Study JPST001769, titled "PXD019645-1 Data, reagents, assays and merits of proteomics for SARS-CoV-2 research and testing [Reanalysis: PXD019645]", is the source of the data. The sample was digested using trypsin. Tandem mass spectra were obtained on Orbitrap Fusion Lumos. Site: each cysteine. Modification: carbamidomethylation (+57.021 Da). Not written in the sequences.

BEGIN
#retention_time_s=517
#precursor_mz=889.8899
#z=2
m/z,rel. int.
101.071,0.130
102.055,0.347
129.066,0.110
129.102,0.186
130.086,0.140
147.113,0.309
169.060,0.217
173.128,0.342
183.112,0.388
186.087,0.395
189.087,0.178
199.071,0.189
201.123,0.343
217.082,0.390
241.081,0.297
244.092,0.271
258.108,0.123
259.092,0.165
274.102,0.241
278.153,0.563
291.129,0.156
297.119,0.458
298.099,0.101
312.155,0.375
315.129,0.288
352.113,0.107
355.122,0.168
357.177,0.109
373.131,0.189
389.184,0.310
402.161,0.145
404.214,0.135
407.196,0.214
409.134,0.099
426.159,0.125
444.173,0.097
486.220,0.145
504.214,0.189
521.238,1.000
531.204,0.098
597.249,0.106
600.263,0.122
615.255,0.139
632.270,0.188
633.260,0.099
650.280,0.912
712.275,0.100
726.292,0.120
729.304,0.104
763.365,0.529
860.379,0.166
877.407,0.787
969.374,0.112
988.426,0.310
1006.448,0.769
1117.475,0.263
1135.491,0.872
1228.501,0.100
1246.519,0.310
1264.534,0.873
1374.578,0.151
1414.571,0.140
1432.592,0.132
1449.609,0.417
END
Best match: LSEGQEEENLENEMK
Assignment confidence: 99%
Modified residues: none; Theoretical neutral mass: 1777.7676 Da; Error: -1.3 ppm; Backbone bonds with an ion: 12 of 14; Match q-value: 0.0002
Peak assignments: 147.113 y1, 278.153 y2, 407.196 y3, 521.238 y4, 650.280 y5, 763.365 y6, 877.407 y7, 1006.448 y8, 1135.491 y9, 1264.534 y10, 1449.609 y12, 201.123 b2, 129.102 y1-H2O, 130.086 y1-NH3, 389.184 y3-H2O, 504.214 y4-NH3, 632.270 y5-H2O, 633.260 y5-NH3, 860.379 y7-NH3, 1117.475 y9-H2O, 1246.519 y10-H2O, 1374.578 y11-H2O, 1432.592 y12-NH3, 183.112 b2-H2O, 312.155 b3-H2O, 173.128 a2, 186.087 int GQ, 189.087 int SE-CO, 199.071 int SE-H2O, 217.082 int SE, 241.081 int EE-H2O, 244.092 int EN, 258.108 int QE, 259.092 int EE, 274.102 int SEG, 297.119 int EGQ-H2O, 315.129 int EGQ, 357.177 int ENL, 402.161 int SEGQ, 444.173 int EGQE, 486.220 int EENL, 101.071 Imm-Q, 102.055 Imm-E